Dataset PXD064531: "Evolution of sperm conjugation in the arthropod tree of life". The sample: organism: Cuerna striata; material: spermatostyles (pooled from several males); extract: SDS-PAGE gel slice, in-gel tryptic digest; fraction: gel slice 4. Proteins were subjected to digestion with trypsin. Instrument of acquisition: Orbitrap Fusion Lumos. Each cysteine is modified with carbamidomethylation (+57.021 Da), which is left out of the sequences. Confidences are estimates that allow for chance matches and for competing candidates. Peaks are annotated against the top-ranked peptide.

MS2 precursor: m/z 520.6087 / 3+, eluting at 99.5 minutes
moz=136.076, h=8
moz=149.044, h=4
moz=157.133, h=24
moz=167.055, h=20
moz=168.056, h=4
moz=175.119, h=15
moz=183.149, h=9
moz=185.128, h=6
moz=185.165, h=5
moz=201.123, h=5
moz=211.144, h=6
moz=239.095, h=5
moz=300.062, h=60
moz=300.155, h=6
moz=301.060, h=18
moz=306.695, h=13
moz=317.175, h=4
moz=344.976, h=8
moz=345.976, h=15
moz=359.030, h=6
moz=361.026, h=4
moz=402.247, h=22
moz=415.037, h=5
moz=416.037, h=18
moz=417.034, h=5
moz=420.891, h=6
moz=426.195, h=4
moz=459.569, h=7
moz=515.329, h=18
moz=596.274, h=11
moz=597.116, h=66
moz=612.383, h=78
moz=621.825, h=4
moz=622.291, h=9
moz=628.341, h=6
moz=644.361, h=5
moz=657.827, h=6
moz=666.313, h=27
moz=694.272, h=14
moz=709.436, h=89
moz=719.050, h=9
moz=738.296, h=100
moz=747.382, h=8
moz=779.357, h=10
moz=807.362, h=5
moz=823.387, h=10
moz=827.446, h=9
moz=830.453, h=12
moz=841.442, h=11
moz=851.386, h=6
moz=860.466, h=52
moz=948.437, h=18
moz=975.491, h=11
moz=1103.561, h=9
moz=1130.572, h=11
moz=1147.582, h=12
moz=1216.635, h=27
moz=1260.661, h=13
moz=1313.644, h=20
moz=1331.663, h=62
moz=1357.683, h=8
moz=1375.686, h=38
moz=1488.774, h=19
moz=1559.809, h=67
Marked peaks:
157.133 → a2+
175.119 → y1+
183.149 → int(LP-CO)
185.128 → b2+
211.144 → int(LP)
300.155 → b3+
306.695 → y6++
402.247 → y4+
420.891 → y12+++
515.329 → y5+
612.383 → y6+
621.825 → y12-H2O++
709.436 → y7+
738.296 → b7+
823.387 → a8+
851.386 → b8+
948.437 → b9+
975.491 → y9+
1147.582 → y11+
1260.661 → y12+
1357.683 → y13-H2O+
1375.686 → y13+
1488.774 → y14+
1559.809 → precursor+
Suggested sequence: ALDLATDLPPLGGIR with a calcium ion in place of two protons (+37.947 Da) (unlocalised)
ID confidence: highly likely, 90%
Source protein: Peroxiredoxin-5 (g.29071, A0A1B6H2K0) | Neutral mass: 1558.804 Da